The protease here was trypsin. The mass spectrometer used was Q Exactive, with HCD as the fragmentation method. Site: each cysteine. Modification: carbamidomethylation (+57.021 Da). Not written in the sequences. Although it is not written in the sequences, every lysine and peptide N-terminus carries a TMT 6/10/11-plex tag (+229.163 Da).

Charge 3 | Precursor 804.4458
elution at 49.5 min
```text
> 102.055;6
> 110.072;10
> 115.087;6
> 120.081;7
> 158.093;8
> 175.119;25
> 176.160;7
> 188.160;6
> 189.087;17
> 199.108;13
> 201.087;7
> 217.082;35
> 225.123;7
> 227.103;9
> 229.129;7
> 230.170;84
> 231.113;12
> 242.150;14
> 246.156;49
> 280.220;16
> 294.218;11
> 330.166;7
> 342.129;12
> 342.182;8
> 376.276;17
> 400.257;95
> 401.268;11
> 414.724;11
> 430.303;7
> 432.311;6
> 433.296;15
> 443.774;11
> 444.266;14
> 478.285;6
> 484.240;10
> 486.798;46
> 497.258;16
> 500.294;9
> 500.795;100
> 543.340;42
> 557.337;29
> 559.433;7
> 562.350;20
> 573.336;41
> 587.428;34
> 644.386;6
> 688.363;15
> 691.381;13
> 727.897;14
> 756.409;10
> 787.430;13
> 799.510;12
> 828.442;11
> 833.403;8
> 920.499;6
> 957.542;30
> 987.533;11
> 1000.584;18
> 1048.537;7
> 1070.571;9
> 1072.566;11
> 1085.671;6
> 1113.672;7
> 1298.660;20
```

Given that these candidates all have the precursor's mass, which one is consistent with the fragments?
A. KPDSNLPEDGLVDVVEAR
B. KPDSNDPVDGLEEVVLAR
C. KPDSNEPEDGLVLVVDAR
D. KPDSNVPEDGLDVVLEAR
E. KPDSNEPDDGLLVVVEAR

Choice A (KPDSNLPEDGLVDVVEAR).

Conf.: almost certain
Fragment annotation:
102.055: Imm-E
158.093: y1-NH3+
175.119: y1+
199.108: internal PE-CO
201.087: internal EA
227.103: internal PE
229.129: y2-NH3+
230.170: intact tag
246.156: y2+
294.218: b1++
342.129: internal PED
400.257: b3++
443.774: b4++
500.795: b5++
557.337: b6++
559.433: a1+
573.336: y5+
587.428: b1+
688.363: y6+
727.897: b9++
756.409: b10++
787.430: y7+
799.510: b3+
957.542: y9+
1000.584: b5+
1072.566: y10+
1085.671: a6+
1113.672: b6+
1298.660: y12+